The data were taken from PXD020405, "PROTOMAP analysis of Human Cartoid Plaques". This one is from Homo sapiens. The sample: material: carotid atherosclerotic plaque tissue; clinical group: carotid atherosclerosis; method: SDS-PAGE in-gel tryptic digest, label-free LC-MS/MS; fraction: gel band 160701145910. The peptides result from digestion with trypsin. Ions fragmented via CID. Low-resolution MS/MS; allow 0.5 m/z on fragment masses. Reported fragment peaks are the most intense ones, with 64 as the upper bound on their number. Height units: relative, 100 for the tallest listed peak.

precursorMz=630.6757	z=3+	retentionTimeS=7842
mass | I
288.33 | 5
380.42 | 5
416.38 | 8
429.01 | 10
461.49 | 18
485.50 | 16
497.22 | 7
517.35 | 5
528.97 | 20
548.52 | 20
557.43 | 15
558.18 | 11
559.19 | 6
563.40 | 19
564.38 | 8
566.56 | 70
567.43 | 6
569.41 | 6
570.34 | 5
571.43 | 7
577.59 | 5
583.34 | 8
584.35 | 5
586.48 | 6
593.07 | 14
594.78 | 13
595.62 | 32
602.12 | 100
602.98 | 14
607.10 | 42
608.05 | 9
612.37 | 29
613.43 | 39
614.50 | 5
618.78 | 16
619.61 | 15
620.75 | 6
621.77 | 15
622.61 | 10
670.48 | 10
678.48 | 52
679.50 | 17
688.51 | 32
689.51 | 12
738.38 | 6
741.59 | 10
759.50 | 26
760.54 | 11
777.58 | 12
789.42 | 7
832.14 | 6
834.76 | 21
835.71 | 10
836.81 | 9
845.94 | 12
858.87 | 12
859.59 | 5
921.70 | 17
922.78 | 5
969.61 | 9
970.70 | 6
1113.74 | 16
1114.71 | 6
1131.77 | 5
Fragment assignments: 288.33 is y2+, 416.38 is y3+, 429.01 is b8++, 461.49 is y8++, 485.50 is b9++, 528.97 is b10++, 548.52 is b11-H2O++, 557.43 is b11++ or y10-H2O++, 563.40 is y4+, 564.38 is y4+ M+1, 566.56 is y10++, 571.43 is b5-H2O+, 593.07 is y11-H2O++, 602.12 is y11++, 607.10 is b12++, 670.48 is b6-H2O+, 678.48 is y5+, 679.50 is y5+ M+1, 688.51 is b6+, 689.51 is b6+ M+1, 741.59 is b7-H2O+, 759.50 is b7+, 777.58 is y6+, 845.94 is y15++, 858.87 is b16++, 921.70 is y8+, 922.78 is y8+ M+1, 969.61 is b9+, 970.70 is b9+ M+1, 1113.74 is b11+, 1131.77 is y10+
Ranked matches:
#1 VTLTC[Propionamide]VAPLSGVDFQLR	favoured, 75%
#2 something unlisted	outside chance, 25%
Observed mass: 1889.005 Da